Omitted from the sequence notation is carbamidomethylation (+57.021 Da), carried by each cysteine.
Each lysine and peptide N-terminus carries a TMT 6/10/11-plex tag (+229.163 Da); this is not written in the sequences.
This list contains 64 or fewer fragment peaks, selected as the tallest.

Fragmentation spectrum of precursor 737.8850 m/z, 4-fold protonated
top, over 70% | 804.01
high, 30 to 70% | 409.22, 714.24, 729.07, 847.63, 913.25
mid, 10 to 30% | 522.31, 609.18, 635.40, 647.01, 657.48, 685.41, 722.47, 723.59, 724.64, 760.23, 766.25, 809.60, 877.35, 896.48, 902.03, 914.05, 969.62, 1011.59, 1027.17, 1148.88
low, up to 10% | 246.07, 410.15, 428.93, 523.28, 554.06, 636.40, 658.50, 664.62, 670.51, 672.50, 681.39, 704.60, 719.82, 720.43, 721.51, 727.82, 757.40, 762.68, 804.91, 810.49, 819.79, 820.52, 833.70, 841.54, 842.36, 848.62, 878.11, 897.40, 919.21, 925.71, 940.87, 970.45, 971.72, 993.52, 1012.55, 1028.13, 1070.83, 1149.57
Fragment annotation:
246.07 → y2
409.22 → y3
410.15 → y3 13C
522.31 → y4
523.28 → y4 13C
635.40 → y5
636.40 → y5 13C
647.01 → y12-H2O^2
657.48 → b9^2
722.47 → y6
757.40 → b5
809.60 → y7 or y15-H2O^2
877.35 → b13^2
896.48 → y8
897.40 → y8 13C
913.25 → b14^2
969.62 → b15^2
993.52 → y9-H2O
1011.59 → y9
1012.55 → y9 13C
1027.17 → b16^2
Call: DAEVIVDWRPLDDALDSSSILYAR [high, 99%]
Modified residues: only the fixed ones | Chemical formula: C128[13C]4H207N32[15N]O43 | Monoisotopic mass: 2947.5130 Da | Share of listed intensity explained: 37% | Bonds covered: 11 of 23 | Measured neutral mass: 2947.511 Da | Residues the ladder does not order: D1-I5, V6-R9, P10-D13, A23-R24

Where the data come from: Origin (species): Homo sapiens. Recorded for this sample: fraction: 2. Peptides were produced with trypsin as the protease. Instrument: Orbitrap Fusion Lumos; fragmentation: CID. Fragment masses are of low resolution, good to about 0.5 m/z.